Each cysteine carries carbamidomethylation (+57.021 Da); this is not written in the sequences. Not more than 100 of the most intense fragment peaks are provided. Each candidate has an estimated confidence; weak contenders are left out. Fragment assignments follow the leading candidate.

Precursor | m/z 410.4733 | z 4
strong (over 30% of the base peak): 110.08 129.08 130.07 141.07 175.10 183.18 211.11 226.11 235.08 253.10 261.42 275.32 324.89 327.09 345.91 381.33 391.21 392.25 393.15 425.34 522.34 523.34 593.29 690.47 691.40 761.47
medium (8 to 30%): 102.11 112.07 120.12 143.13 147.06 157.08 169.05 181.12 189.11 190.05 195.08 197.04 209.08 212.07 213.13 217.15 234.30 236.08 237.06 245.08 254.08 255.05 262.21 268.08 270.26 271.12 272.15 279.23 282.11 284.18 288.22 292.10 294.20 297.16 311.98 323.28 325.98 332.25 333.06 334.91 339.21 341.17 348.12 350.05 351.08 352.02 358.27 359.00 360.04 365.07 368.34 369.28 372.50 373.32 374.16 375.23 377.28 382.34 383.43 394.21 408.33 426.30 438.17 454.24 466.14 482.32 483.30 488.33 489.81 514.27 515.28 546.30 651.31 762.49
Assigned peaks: 175.10 = y1; 288.22 = y2; 425.34 = y3; 522.34 = y4; 593.29 = y5; 690.47 = y6; 345.91 = y6^2; 761.47 = y7; 381.33 = y7^2; 324.89 = y9^3; 253.10 = b2; 284.18 = b5^2; 383.43 = b7^2; 157.08 = y1-H2O; 270.26 = y2-H2O; 235.08 = b2-H2O; 292.10 = b3-H2O; 651.31 = b6-NH3; 282.11 = a3; 110.08 = imm H; 523.34 = y4 isotope; 691.40 = y6 isotope
Suggested sequence: HDGKETPIAPAPHLR, 99%
Precursor error: +0.2 ppm | From protein: E3 ubiquitin-protein ligase Midline-1 (Mid1, O70583) | Position in protein: 601-615 | Taxon: Mus musculus | Observed mass: 1637.864 Da

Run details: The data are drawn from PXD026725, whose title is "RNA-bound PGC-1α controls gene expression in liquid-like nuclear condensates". Sample: Mus musculus. Proteins were subjected to digestion with trypsin. Fragment masses are of low resolution, good to about 0.5 m/z.